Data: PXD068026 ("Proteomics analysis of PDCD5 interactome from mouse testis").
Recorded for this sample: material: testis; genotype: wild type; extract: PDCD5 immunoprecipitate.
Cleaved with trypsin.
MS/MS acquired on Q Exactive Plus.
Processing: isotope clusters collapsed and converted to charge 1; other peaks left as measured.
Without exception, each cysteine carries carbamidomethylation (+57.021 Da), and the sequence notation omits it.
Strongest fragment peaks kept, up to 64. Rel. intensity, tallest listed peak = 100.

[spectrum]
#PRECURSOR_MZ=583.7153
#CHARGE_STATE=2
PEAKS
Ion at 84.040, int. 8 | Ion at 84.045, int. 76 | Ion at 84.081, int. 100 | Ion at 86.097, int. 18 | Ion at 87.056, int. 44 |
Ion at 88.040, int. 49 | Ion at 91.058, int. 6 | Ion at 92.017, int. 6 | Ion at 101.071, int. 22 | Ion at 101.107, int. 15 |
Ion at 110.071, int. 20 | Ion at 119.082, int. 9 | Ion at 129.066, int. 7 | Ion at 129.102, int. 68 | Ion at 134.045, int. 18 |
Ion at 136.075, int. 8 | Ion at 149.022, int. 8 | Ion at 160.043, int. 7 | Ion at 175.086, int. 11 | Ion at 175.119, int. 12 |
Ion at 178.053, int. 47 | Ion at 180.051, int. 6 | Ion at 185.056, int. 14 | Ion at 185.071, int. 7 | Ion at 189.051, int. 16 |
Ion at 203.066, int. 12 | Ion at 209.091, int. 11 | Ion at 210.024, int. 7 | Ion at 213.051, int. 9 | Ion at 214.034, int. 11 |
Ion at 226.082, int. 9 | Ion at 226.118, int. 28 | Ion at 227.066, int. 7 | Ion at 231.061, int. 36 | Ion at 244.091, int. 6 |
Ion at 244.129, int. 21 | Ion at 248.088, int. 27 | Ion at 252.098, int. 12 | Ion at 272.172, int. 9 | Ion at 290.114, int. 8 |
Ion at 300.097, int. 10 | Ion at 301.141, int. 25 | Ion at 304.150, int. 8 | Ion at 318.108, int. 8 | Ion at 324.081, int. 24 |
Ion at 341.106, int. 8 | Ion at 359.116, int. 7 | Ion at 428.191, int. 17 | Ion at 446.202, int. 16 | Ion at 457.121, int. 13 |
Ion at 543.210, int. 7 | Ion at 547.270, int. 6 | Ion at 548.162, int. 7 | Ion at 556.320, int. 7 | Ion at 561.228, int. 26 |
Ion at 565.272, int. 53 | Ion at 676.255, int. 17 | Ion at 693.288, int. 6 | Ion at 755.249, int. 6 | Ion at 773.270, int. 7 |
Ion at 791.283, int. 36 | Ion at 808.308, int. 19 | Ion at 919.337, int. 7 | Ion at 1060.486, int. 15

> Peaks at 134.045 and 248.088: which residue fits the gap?
Observed 114.043, residue mass 114.043, matched to asparagine (N).

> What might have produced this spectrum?
* KDW(ox)DDDQND (confidence 90%)

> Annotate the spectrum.
K-NH3 immonium: 84.081
Q-NH3 immonium: 84.045
D immonium: 88.040
N immonium: 87.056
y2-NH3: 231.061
b6: 791.283
b2-H2O: 226.118
y2: 248.088
b4: 561.228
Q immonium: 101.071
b2: 244.129
y1: 134.045
b3-H2O: 428.191
b5: 676.255
b3: 446.202
a1: 101.107
b6-H2O: 773.270
y3-NH3: 359.116
b7: 919.337
internal-DW(ox)DD: 548.162

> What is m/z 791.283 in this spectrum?
For m/z 791.283, the assignment is b6: the first 6 residues (KDWDDD), charge 1+.

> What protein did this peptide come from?
T-complex protein 1 subunit theta (Cct8, P42932), residues 540 to 548; number of other genes with the same peptide: 1.

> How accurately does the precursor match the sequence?
+0.1 ppm, based on a calculated m/z of 583.7153.